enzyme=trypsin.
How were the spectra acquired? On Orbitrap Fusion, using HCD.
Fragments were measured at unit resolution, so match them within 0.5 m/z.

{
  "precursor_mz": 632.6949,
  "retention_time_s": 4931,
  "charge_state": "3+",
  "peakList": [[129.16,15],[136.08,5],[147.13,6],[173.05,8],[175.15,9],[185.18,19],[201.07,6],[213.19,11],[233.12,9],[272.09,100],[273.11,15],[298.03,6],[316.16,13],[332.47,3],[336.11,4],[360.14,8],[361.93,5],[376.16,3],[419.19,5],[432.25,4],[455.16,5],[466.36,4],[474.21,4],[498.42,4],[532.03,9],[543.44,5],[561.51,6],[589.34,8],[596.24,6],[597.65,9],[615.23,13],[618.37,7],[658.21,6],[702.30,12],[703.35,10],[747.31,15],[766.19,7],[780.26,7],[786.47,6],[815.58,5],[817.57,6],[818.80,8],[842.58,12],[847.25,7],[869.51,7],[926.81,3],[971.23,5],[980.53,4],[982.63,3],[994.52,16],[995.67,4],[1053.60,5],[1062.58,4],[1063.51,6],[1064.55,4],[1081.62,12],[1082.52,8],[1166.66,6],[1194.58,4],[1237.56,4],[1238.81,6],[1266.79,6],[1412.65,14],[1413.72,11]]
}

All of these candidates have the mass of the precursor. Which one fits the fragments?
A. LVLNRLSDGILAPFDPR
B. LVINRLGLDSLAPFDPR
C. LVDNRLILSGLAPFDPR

Chosen: B (LVINRLGLDSLAPFDPR). b and y ions matched to peaks: 11 for A, 13 for B and 10 for C.

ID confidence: firm, 99%
Peak annotations: 175.15 [y1] | 272.09 [y2] | 316.16 [y5²⁺] | 702.30 [y6] | 842.58 [y15²⁺] | 213.19 [b2] | 596.24 [b5] | 994.52 [b9] | 1081.62 [b10] | 1194.58 [b11] | 597.65 [b11²⁺] | 185.18 [a2] | 995.67 [b9 iso1] | 1082.52 [b10 iso1]